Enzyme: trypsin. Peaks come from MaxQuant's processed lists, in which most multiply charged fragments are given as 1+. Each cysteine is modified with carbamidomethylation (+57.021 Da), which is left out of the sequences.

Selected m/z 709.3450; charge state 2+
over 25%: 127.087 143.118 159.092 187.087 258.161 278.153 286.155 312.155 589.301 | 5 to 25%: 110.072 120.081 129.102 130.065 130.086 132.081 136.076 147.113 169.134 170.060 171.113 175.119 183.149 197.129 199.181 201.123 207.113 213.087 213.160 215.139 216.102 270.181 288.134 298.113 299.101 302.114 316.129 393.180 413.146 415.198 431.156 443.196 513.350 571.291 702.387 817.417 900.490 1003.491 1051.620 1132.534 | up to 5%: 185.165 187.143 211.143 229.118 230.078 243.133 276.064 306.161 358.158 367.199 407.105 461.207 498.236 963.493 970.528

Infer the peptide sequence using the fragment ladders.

The 2+ precursor ion, m/z 709.3450, has neutral mass 1416.675 Da.

Beginning at water plus a proton (19.018), read the y ions from the C-terminus:
y1 147.113: +128.095 = K
y2 278.153: +131.040 = M
y3 393.180: +115.027 = D
y5 589.301: +196.121 = a gap that fits P + V (order open)
y6 702.387: +113.086 = L/I
y7 817.417: +115.030 = D
y8 1003.491: +186.074 = W
y9 1132.534: +129.043 = E
Intact peptide (MH+) less the final y ion: 285.15 = a gap that fits E + R, or V + W (order open)

b series (read from the N-terminus; start 1.007, a proton):
b2 286.155: +285.148 = a gap that fits E + R, or V + W (order open)
b3 415.198: +129.043 = E

These singly charged ions give only part of the sequence: [gap 285.148]EWDL[gap 196.121]DMK. Any L could be I.

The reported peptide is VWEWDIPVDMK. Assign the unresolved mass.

The gap of 285.148 is VW, calculated 285.148.
The gap of 196.121 is PV, calculated 196.121.
The peptide's calculated mass is 1416.675 Da.

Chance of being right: 0.99
Assigned peaks:
y1-H2O 129.102
y1-NH3 130.086
y1 147.113
immonium W 159.092
internal PV-CO 169.134
internal IP-CO 183.149
internal PV 197.129
internal DI-CO 201.123
internal IP 211.143
internal DI 229.118
a2 258.161
y2 278.153
b2 286.155
internal WE-CO 288.134
internal WD 302.114
internal PVD 312.155
internal WE 316.129
y3 393.180
internal EWD-H2O 413.146
b3 415.198
internal EWD 431.156
internal PVDM 443.196
y5-H2O 571.291
y5 589.301
y6 702.387
y7 817.417
y8 1003.491
y9 1132.534